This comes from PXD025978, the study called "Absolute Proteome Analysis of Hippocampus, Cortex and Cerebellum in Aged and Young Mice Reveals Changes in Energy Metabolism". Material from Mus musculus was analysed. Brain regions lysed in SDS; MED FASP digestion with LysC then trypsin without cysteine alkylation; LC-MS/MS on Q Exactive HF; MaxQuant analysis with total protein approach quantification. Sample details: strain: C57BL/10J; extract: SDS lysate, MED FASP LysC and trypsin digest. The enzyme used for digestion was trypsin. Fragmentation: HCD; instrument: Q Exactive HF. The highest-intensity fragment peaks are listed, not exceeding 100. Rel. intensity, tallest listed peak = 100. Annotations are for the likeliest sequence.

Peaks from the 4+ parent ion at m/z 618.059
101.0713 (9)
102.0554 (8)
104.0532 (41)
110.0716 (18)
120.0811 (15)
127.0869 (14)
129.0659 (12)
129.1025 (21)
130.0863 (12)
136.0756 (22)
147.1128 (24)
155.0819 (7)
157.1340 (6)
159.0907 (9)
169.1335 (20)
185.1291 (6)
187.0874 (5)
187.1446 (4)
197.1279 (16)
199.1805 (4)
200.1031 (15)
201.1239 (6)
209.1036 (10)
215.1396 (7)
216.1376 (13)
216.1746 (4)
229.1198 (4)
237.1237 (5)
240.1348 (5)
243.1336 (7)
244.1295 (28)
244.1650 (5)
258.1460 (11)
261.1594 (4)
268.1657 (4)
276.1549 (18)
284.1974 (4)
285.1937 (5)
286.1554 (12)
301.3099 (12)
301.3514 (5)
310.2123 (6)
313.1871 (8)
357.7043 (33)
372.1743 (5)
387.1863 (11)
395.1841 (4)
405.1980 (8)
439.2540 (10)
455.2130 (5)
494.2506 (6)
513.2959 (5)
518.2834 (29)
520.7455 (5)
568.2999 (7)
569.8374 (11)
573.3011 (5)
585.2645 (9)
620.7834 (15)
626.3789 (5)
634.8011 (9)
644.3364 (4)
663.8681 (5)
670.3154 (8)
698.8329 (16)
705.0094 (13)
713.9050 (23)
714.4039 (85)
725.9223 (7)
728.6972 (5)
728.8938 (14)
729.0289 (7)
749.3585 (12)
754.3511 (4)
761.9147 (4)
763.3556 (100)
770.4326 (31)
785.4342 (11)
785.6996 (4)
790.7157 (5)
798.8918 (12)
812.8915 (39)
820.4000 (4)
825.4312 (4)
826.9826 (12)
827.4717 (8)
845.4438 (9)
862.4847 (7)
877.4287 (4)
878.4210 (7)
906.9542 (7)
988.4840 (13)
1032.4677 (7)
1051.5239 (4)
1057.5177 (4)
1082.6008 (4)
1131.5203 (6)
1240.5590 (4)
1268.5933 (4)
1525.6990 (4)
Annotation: 147.1128 -> y_1 +K; 276.1549 -> y_2 +E; 405.1980 -> y_3 +E; 518.2834 -> y_4 +L; 714.4039 -> y_6 +PV; 357.7043 -> y_6^2; 845.4438 -> y_7 +M; 906.9542 -> y_15^2; 988.4840 -> y_16^2 +Y; 705.0094 -> y_17^3 +H; 728.6972 -> y_18^3 +A; 790.7157 -> y_19^3 +W; 286.1554 -> b_2 +VW; 494.2506 -> b_4 +AH; 698.8329 -> b_11^2; 1525.6990 -> b_12 +E; 763.3556 -> b_12^2; 812.8915 -> b_13^2 +V; 878.4210 -> b_14^2 +M; 129.1025 -> y_1-H2O; 130.0863 -> y_1-NH3; 258.1460 -> y_2-H2O; 387.1863 -> y_3-H2O; 754.3511 -> b_12-H2O^2; 169.1335 -> internal-PV-CO; 197.1279 -> internal-PV; 201.1239 -> internal-VE-CO; 209.1036 -> internal-AH; 215.1396 -> internal-LE-CO; 229.1198 -> internal-VE; 243.1336 -> internal-LE; 310.2123 -> internal-PVL; 372.1743 -> internal-LEE; 395.1841 -> internal-WAH; 439.2540 -> internal-PVLE; 455.2130 -> internal-PVEE; 568.2999 -> internal-PVLEE; 102.0554 -> imm. E; 104.0532 -> imm. M; 110.0716 -> imm. H; 136.0756 -> imm. Y; 159.0907 -> imm. W; 729.0289 -> y_18^3 M+1
Best candidate: VWAHYEERPVEEVMPVLEEK, 0.99
Modified residues: none; Chemical formula: C112H169N27O34S; Calculated mass: 2468.2046 Da; Bond coverage: 13 of 19; Protein: Staphylococcal nuclease domain-containing protein 1 (Snd1, Q78PY7); Species: Mus musculus; Order taken from the database: E6-E11, P15-V16